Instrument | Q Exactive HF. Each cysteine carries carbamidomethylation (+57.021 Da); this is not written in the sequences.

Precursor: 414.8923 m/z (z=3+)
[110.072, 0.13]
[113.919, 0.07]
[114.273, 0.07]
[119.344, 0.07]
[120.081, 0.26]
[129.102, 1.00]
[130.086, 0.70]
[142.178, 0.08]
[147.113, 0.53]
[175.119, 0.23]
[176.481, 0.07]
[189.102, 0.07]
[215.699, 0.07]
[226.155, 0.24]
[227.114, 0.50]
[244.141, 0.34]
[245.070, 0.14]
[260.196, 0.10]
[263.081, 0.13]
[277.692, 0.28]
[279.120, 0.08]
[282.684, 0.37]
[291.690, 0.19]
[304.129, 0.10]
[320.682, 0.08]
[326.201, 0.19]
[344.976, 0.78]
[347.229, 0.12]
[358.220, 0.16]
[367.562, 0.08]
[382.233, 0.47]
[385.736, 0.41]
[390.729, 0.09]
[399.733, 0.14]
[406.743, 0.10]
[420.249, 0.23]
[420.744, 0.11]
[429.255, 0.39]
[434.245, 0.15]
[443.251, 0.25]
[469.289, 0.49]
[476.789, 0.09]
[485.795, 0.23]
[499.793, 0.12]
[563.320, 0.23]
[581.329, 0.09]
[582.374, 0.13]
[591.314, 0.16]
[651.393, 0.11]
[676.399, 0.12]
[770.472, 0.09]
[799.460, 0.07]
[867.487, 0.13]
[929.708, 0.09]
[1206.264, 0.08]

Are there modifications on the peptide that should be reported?
Yes, it is modified: phosphorylation on S6.

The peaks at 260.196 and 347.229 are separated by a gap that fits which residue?
Subtraction gives 87.033, which matches the residue mass of serine (S) (87.032).

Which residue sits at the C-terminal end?
K (lysine).

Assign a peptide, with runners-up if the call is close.
SRPKLS[Phospho]FSLK, 0.98

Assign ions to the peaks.
- y1 +K, 147.113
- y2 +L, 260.196
- y3 +S, 347.229
- b2 +SR, 244.141
- b4 +PK, 469.289
- b5 +L, 582.374
- b5^2, 291.690
- y1-H2O, 129.102
- y1-NH3, 130.086
- y5-H3PO4, 563.320
- y6-H3PO4, 676.399
- b2-NH3, 227.114
- b5-H2O^2, 282.684
- b6-H3PO4, 651.393
- b6-H3PO4^2, 326.201
- b7-H3PO4^2, 399.733
- b8-H3PO4^2, 443.251
- b9-H3PO4^2, 499.793
- prec-H3PO4^3, 382.233
- int PK, 226.155
- immonium F, 120.081